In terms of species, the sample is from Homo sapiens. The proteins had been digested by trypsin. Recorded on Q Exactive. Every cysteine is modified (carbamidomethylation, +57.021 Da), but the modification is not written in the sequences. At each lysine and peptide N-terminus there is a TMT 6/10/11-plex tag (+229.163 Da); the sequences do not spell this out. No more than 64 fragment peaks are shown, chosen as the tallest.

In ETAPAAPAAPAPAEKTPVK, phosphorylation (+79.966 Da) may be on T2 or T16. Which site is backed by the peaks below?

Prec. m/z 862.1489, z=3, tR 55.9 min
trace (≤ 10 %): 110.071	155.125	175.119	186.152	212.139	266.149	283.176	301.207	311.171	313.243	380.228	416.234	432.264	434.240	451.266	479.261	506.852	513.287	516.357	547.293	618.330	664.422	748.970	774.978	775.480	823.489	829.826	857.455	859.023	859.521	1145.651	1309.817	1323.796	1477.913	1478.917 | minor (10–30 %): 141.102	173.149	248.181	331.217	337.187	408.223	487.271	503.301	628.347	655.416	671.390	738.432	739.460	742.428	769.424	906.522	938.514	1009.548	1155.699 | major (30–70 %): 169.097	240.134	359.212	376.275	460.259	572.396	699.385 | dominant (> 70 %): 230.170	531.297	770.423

ion(s): b3+ at 531.297, b5+ at 699.385 and b6+ at 770.423 | fits: T16 | does not fit: T2. The site turns out to be T16: ETAPAAPAAPAPAEKT(+79.97)PVK.

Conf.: confident, 99%
Peak labels:
internal AP-CO 141.102
internal AP 169.097
cleaved tag 230.170
internal APA 240.134
internal PAP 266.149
internal APAA 311.171
a1+ 331.217
internal PAAP 337.187
b1+ 359.212
y1+ 376.275
internal PAAPA 408.223
a2+ 432.264
b2+ 460.259
internal PAAPAA 479.261
a3+ 503.301
y5-H3PO4++ 506.852
b3-H2O+ 513.287
b3+ 531.297
y3+ 572.396
b4+ 628.347
y8-H3PO4++ 655.416
a5+ 671.390
b5+ 699.385
y10-H3PO4++ 739.460
a6+ 742.428
b6+ 770.423
y11-H3PO4++ 774.978
y11-H3PO4++ 13C 775.480
internal PAPAEK 823.489
y13-H3PO4++ 859.023
y13-H3PO4++ 13C 859.521
b8+ 938.514
b9+ 1009.548
y8-H3PO4+ 1309.817
y10-H3PO4+ 1477.913
y10-H3PO4+ 13C 1478.917